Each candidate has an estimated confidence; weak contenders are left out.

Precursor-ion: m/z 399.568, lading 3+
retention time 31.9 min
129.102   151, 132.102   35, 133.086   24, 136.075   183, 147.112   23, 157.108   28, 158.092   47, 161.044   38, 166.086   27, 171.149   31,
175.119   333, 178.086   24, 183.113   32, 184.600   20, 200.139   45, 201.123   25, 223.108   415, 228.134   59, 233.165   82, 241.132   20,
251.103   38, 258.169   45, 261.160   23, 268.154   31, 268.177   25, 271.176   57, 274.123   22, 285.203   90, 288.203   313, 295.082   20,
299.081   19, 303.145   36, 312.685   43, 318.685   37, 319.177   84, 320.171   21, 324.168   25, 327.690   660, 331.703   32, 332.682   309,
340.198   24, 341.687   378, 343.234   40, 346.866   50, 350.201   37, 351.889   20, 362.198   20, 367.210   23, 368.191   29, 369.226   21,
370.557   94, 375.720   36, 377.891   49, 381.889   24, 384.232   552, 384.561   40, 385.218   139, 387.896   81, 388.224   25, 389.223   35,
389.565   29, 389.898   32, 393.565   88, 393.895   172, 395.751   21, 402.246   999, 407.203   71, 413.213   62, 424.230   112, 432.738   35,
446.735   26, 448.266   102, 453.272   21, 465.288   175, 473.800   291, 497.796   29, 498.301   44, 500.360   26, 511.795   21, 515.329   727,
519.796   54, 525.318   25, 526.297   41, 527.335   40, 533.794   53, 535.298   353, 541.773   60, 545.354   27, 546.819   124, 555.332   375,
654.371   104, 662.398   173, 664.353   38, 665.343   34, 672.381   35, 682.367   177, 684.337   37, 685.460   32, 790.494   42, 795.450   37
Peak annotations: 136.08 = imm Y | 157.11 = y1-H2O | 158.09 = y1-NH3 | 175.12 = y1 | 200.14 = internal LN-CO | 223.11 = a2 | 228.13 = internal LN | 233.17 = internal FL-CO | 251.10 = b2 | 258.17 = y4(2+) | 261.16 = internal FL | 268.15 = b4(2+) | 271.18 = y2-NH3 | 285.20 = internal RK | 288.20 = y2 | 320.17 = internal YR | 331.70 = y5(2+) | 332.68 = b5-H2O(2+) | 341.69 = b5(2+) | 370.56 = y8(3+) | 385.22 = y3-NH3 | 389.22 = b6-H2O(2+) | 393.57 = p-H2O(3+) | 393.90 = p-NH3(3+) | 395.75 = y6(2+) | 402.25 = y3 | 407.20 = b3 | 446.74 = b7-NH3(2+) | 448.27 = internal YRK | 465.29 = y7-NH3(2+) | 473.80 = y7(2+) | 498.30 = y4-NH3 | 511.80 = b8(2+) | 515.33 = y4 | 535.30 = b4 | 545.35 = internal RKFL | 546.82 = y8-NH3(2+) | 555.33 = y8(2+) | 654.37 = a5 | 662.40 = y5 | 664.35 = b5-H2O | 665.34 = b5-NH3 | 682.37 = b5 | 790.49 = y6 | 795.45 = b6
Peptide call: SYRKFLNLR
Match confidence: near certain
Molecular formula: C55H89N17O13 | Theoretical neutral mass: 1195.6826 Da | Matched intensity: 69% | Cleavages seen: 8 of 8 | Protein: SHC SH2 domain-binding protein 1 (SHCBP1, Q8NEM2) | Taxon: Homo sapiens | Order not shown by the fragments: none

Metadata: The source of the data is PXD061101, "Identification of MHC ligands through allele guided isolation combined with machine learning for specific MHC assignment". The sample analysed here came from Homo sapiens. No protease digestion was performed before the peptides were measured. Acquired on Q Exactive with HCD.